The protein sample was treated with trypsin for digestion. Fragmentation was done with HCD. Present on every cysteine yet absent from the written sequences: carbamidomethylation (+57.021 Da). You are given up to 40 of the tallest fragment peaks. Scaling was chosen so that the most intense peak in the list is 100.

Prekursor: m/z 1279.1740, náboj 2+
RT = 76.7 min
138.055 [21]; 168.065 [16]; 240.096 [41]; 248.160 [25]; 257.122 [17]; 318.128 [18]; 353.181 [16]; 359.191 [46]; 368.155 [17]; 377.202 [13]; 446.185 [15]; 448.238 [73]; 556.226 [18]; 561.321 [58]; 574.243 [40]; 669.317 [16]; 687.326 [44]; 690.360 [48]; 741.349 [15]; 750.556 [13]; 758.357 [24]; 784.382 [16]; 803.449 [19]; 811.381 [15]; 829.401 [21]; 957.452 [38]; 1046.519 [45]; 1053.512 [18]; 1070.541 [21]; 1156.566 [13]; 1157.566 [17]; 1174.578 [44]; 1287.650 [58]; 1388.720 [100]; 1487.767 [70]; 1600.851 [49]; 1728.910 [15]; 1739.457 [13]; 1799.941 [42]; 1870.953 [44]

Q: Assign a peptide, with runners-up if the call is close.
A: STEQQLAAQLVTLQNELELAETK - very high, 99%

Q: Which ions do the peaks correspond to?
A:
248.160 → y2
257.122 → QQ internal
318.128 → b3
359.191 → y3-H2O
377.202 → y3
446.185 → b4
448.238 → y4
556.226 → b5-H2O
561.321 → y5
574.243 → b5
669.317 → b6-H2O
687.326 → b6
690.360 → y6
741.349 → b7-NH3
758.357 → b7
803.449 → y7
811.381 → b8-H2O
829.401 → b8
957.452 → b9
1046.519 → y9
1053.512 → b10-NH3
1070.541 → b10
1156.566 → y10-H2O
1157.566 → y10-NH3
1174.578 → y10
1287.650 → y11
1388.720 → y12
1487.767 → y13
1600.851 → y14
1728.910 → y15
1799.941 → y16

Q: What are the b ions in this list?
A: b3, b4, b5, b6, b7, b8, b9 and b10.

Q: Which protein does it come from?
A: Transmembrane protein 191B (TMEM191B, P0C7N4), residues 169 to 191 (shared; other genes: 1).

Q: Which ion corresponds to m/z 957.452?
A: That peak, m/z 957.452, is b9: the first 9 residues (STEQQLAAQ), charge 1+.